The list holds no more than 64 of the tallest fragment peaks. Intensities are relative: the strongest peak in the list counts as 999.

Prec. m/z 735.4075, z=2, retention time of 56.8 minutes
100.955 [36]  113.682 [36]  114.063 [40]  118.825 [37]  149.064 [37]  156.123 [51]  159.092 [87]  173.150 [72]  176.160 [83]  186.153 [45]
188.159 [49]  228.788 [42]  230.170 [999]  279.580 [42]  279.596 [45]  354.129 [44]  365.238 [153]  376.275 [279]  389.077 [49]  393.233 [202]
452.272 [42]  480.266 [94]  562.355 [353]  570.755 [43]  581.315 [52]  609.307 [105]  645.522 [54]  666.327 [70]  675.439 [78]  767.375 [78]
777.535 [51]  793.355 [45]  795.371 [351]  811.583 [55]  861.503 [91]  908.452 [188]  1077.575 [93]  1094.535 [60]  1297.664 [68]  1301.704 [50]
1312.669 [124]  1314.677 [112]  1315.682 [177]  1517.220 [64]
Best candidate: [TMT6plex]-YSEGEIWK[TMT6plex]
Certainty: 0.99
Mods: a TMT 6/10/11-plex tag on the N-terminus and a TMT 6/10/11-plex tag on K8; Elemental formula: C63[13C]8H106N12[15N]2O19; Precursor error: +2.5 ppm; Bonds covered: 7 of 7; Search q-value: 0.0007; Species: Oryctolagus cuniculus; Observed mass: 1468.800 Da; Order not shown by the fragments: none
Ions assigned: 376.275: y1, 562.355: y2, 675.439: y3, 861.503: y5, 1077.575: y7, 393.233: b1, 480.266: b2, 609.307: b3, 666.327: b4, 795.371: b5, 908.452: b6, 1094.535: b7, 365.238: a1, 452.272: a2, 581.315: a3, 767.375: a5, 159.092: imm W, 230.170: intact tag

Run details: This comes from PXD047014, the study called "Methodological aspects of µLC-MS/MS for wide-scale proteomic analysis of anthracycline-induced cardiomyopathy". Material from Oryctolagus cuniculus was analysed. The sample: strain: New Zealand White; material: left ventricular myocardium; tmt channels: daunorubicin-treated and saline control, 3 animals each. The digestion used trypsin. The spectra come from Q Exactive, and fragmentation was by HCD.